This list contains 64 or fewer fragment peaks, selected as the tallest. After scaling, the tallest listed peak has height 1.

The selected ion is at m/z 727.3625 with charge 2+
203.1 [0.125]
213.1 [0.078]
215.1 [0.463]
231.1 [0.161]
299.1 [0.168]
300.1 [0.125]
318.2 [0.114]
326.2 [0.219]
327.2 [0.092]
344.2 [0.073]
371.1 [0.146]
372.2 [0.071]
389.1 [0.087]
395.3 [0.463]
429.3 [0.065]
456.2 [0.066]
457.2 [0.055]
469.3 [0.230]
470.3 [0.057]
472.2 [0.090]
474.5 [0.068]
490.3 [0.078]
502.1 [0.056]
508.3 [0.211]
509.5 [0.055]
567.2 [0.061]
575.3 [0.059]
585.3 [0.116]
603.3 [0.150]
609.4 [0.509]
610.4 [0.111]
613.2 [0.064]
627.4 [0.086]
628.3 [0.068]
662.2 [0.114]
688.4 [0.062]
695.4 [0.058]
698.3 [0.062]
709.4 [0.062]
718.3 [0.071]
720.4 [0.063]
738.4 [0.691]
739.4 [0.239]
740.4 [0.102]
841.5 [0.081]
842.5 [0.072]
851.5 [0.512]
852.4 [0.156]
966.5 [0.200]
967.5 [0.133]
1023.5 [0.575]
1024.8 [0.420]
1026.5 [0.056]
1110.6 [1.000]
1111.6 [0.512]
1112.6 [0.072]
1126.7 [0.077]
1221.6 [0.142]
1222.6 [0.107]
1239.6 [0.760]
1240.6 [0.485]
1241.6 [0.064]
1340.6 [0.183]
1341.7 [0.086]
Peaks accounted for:
y3+ +GRY	395.3
y4+ +I	508.3
y5+ +T	609.4
y6+ +E	738.4
y7+ +I	851.5
y8+ +D	966.5
y9+ +G	1023.5
y10+ +S	1110.6
y11+ +E	1239.6
y12+ +T	1340.6
b2+ +LT	215.1
b3+ +E	344.2
b6+ +SGD	603.3
y4-H2O+	490.3
y6-H2O+	720.4
y11-H2O+	1221.6
b3-H2O+	326.2
b6-H2O+	585.3
b7-H2O+	698.3
a6+	575.3
a7+	688.4
y4+ iso1	509.5
y5+ iso1	610.4
y6+ iso1	739.4
y7+ iso1	852.4
y8+ iso1	967.5
y10+ iso1	1111.6
y11+ iso1	1240.6
y12+ iso1	1341.7
Top hit: LTESGDIETIGRY
Certainty: 0.99
Mods: none; Molecular formula: C62H100N16O24; Precursor error: +0.6 ppm; Bonds covered: 10 of 12; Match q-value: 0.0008; Precursor neutral mass: 1452.710 Da; Specificity: one end was not made by the enzyme

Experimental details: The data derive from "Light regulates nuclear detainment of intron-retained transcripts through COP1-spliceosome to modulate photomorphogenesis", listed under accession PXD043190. Sample species: Arabidopsis thaliana. The sample: genotype: DCS5 overexpression (YFP tag); treatment: immunoprecipitation bait DCS5 (YFP tag). Enzymatic digestion was performed using trypsin. Fragment spectra were generated by HCD and measured on Orbitrap Fusion. Fragments were measured at unit resolution, so match them within 0.5 m/z.